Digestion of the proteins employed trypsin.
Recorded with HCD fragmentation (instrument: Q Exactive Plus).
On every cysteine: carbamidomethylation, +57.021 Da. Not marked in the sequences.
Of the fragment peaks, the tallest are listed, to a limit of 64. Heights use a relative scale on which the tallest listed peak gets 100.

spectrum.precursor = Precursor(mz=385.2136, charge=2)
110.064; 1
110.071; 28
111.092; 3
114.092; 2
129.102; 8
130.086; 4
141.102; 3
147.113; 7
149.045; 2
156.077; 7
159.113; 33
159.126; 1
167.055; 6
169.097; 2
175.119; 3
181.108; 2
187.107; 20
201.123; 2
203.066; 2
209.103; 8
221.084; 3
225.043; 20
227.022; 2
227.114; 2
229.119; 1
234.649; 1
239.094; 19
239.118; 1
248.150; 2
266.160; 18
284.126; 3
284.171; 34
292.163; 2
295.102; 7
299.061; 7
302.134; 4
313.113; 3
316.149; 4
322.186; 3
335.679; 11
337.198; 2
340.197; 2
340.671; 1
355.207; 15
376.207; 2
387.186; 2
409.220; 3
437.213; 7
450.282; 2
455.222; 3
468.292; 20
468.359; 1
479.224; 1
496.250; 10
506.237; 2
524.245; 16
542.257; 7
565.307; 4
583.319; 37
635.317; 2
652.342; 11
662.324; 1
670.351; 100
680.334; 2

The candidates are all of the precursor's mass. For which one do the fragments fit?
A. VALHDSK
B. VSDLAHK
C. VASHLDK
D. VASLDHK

B, i.e. VSDLAHK.

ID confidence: confident
Explained peaks: 670.35 (y6+), 583.32 (y5+), 284.17 (y2+), 159.11 (a2+), 110.07 (imm. H), 468.29 (y4+), 187.11 (b2+), 266.16 (y2-H2O+), 355.21 (y3+), 335.68 (y6++), 652.34 (y6-H2O+), 209.10 (int(AH)), 129.10 (y1-H2O+), 147.11 (y1+), 437.21 (int(DLAH)), 130.09 (y1-NH3+), 565.31 (y5-H2O+), 302.13 (b3+), 316.15 (int(SDL)), 322.19 (int(LAH)), 284.13 (b3-H2O+), 387.19 (int(SDLA)), 203.07 (int(SD)), 337.20 (y3-H2O+), 181.11 (int(AH-CO)), 450.28 (y4-H2O+), 376.21 (precursor-H2O++), 292.16 (y5++), 169.10 (b2-H2O+), 201.12 (int(DL-CO)), 234.65 (y4++), 229.12 (int(DL))